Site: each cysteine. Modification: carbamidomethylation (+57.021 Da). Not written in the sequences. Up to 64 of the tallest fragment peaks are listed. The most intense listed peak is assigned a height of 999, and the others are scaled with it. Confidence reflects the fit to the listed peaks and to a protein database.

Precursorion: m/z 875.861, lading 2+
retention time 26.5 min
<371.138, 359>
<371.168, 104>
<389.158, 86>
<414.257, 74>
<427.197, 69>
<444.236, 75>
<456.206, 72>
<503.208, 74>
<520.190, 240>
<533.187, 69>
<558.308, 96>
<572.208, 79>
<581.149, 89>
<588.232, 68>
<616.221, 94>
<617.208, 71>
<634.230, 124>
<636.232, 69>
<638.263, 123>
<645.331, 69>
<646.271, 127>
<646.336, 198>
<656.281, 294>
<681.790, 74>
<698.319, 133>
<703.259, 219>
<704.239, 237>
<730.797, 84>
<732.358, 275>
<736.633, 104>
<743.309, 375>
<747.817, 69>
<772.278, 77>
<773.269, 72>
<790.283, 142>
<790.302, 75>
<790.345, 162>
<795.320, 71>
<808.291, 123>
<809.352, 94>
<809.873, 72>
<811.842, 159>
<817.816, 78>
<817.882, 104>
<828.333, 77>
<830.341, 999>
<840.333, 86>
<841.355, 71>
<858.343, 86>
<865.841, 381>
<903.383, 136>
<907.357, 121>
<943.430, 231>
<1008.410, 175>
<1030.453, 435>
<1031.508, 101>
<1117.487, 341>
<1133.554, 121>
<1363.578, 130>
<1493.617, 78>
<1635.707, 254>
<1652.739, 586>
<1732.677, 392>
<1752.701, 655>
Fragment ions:
371.138  b3-H2O
520.190  b4
558.308  y6-H3PO4
616.221  b5-H2O
617.208  b5-NH3
634.230  b5
638.263  y6-H2O
645.331  y7-H3PO4
656.281  y6
681.790  y13++
698.319  y14-H3PO4++
703.259  b6-H2O
704.239  b6-NH3
732.358  y8-H3PO4
743.309  y7
790.283  b7-H2O
808.291  b7
830.341  y8
903.383  b8-H2O
943.430  y9
1008.410  b9
1030.453  y10
1117.487  y11
1133.554  y12-H3PO4
1493.617  y14
Top candidate: EQMMNSSISSGSGS(ph)LR (confidence 0.65) or EQMMNSSISSGS(ph)GSLR (confidence 0.35)
These differ only in where the modification sits.
Protein match: Disks large homolog 1 (DLG1, Q12959)
Protein positions: 562-577
Taxon: Homo sapiens
Measured neutral mass: 1749.707 Da

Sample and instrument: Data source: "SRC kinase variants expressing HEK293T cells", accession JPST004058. The biological material was derived from Homo sapiens. Digestion protease: trypsin.